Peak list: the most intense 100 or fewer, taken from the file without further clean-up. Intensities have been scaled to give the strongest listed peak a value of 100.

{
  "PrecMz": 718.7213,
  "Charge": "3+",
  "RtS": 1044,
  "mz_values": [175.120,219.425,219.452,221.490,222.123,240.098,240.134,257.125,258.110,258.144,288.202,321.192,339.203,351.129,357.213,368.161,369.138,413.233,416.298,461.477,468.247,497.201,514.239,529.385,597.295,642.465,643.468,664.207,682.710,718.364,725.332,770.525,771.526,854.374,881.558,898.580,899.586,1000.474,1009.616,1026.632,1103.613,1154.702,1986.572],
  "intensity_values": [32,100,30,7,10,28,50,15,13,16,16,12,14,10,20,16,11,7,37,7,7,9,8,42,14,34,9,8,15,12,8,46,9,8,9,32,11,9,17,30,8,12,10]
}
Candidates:
- EKVEEQEQQQQQIIKIR 0.99
Modified residues: none | Elemental formula: C91H156N28O32 | Theoretical neutral mass: 2153.1440 Da | Error: -0.9 ppm | Share of listed intensity explained: 65% | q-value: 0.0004 | Protein: Small ribosomal subunit protein uS10 (RPS20, P38701) | Position in protein: 7-23 | Order taken from the database: E1-K2, E4-Q8
Peak assignments: b2-H2O (240.134), y6 (770.525), y4 (529.385), y3 (416.298), y5 (642.465), y1 (175.120), y7 (898.580), y8 (1026.632), int. EQ-H2O (240.098), b3 (357.213), y8-NH3 (1009.616), y2 (288.202), b2 (258.144), int. QQ (257.125), b3-H2O (339.203), b5-H2O (597.295), int. EQ (258.110), y9 (1154.702), y7+i (899.586), y7-NH3 (881.558), y5+i (643.468), b8 (1000.474), y6+i (771.526), b7-H2O (854.374), b4-H2O (468.247)

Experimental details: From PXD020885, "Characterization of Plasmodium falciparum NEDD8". The sample derives from Saccharomyces cerevisiae. Recorded for this sample: strain: BY4741; material: anti-HA immunoprecipitate of cell lysate; genotype: rub1 deletion expressing HA-tagged yeast Rub1; treatment: anti-HA immunoprecipitation; medium: YPD; extract: in-gel tryptic digest. The proteins underwent trypsin digestion. Fragmentation was carried out by HCD, with Q Exactive HF as the instrument.